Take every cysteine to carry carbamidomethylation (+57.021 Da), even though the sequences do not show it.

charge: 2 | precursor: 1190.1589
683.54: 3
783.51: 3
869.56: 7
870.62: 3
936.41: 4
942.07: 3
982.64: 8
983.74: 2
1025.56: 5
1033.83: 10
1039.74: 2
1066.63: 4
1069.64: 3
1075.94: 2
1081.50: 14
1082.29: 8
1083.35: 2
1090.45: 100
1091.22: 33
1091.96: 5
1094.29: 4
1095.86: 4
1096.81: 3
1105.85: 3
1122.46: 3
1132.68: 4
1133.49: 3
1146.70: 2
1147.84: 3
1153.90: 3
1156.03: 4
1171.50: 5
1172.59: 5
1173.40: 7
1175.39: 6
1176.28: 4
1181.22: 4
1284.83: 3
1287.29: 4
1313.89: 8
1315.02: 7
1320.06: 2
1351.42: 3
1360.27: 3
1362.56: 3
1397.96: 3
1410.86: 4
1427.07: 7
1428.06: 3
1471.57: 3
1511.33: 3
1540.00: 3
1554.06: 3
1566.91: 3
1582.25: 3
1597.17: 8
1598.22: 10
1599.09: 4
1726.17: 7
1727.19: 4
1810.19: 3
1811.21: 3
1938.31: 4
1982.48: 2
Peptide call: AELPSREGLLSMLLSVLQAPVR (99%)
Calculated mass: 2378.3356 Da
Precursor mass error: -13.6 ppm
Source protein: Large ribosomal subunit protein uL10 (rplJ, P42923)
Protein's organism: Bacillus subtilis
Precursor neutral mass: 2378.303 Da
Specificity: one end was not made by the enzyme
Residues whose order the peaks leave open: A1-E2, P4-R6, A19-R22
Peak labels:
mz,ion
683.54,y6
783.51,b7
869.56,y8
870.62,y8 isotope
982.64,y9
983.74,y9 isotope
1033.83,y19^2
1066.63,b10
1081.50,y20-18^2
1090.45,y20^2
1095.86,y10
1096.81,y10 isotope
1153.90,b11
1284.83,b12
1313.89,y12
1315.02,y12 isotope
1397.96,b13
1427.07,y13
1428.06,y13 isotope
1540.00,y14
1597.17,y15
1598.22,b15
1599.09,b15 isotope
1726.17,y16
1727.19,y16 isotope
1810.19,b17
1811.21,b17 isotope
1938.31,b18

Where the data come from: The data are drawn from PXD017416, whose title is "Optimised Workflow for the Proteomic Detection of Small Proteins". The sample was taken from Bacillus subtilis subsp. subtilis str. 168. Conditions of this sample: strain: 168 trp+; material: cells (intracellular proteins); extract: Arg-C digest; method: LTQ Orbitrap Elite, CID. Frag. method: CID. Expect fragment mass errors of up to 0.5 m/z.